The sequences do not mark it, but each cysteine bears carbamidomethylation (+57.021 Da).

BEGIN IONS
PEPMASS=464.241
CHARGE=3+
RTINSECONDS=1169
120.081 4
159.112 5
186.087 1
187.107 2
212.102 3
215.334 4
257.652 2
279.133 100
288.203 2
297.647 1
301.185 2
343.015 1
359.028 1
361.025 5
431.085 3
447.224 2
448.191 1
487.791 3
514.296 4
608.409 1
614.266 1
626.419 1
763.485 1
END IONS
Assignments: 288.20 = y2 | 514.30 = y4 | 257.65 = y4^2 | 448.19 = b4-H2O
Peptide: EQAHPSLNPELR (confidence 60%)

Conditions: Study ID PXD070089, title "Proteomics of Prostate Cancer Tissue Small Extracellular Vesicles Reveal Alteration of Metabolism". The origin of the sample is Mus musculus. The protease used was trypsin. Acquisition: HCD on Q Exactive HF.